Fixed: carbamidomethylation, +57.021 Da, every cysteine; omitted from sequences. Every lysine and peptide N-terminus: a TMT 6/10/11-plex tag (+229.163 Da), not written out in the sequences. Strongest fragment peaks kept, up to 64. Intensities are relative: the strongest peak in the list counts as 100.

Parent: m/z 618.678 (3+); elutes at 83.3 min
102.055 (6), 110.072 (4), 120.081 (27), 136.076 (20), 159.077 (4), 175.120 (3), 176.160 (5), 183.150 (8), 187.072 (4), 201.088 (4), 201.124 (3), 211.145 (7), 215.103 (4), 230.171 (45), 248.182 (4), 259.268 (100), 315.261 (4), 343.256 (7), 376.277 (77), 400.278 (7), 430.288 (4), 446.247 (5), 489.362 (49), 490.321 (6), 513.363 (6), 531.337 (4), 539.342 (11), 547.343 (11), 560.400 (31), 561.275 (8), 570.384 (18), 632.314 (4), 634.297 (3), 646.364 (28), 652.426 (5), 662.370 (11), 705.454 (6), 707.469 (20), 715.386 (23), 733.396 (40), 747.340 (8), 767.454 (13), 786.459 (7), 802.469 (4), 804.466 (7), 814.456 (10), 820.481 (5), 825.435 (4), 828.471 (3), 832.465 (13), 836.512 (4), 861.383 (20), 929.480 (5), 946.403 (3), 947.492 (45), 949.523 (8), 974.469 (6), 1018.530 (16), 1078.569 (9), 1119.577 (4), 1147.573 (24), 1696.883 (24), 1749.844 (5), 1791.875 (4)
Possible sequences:
1. ISTDSVN[Deamidated]AEFALK | 0.99
Modified residues: deamidation on N7
Formula: C77[13C]8H138N16[15N]2O27
Intensity explained: 57%
Bonds covered: 12 of 12
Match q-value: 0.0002
From protein: Phosphoenolpyruvate-protein phosphotransferase (ptsI, P08838)
Taxon: Bacillus subtilis
Observed mass: 1853.012 Da
Fragment ions: y1 +K at 376.28 | y2 +L at 489.36 | y3 +A at 560.40 | y4 +F at 707.47 | y5 +E at 836.51 | b1 +I at 343.26 | b2 +S at 430.29 | b3 +T at 531.34 | b4 +D at 646.36 | b5 +S at 733.40 | b6 +V at 832.47 | b7 +N[Deamidated] at 947.49 | b8 +A at 1018.53 | b9 +E at 1147.57 | b5-H2O at 715.39 | b6-H2O at 814.46 | b7-H2O at 929.48 | a1 at 315.26 | a6 at 804.47 | a9 at 1119.58 | int N[Deamidated]A-CO at 159.08 | int N[Deamidated]A at 187.07 | int AE at 201.09 | int VN[Deamidated] at 215.10 | immonium E at 102.06 | immonium F at 120.08 | whole tag at 230.17

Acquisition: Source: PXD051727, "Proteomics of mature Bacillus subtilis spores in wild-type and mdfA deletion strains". The analysed material came from Bacillus subtilis PY79. Sample conditions: strain: PY79; material: mature spores; extract: high pH reversed-phase peptide fraction; fraction: 3. Enzyme used for proteolysis: trypsin. The instrument was Orbitrap Fusion.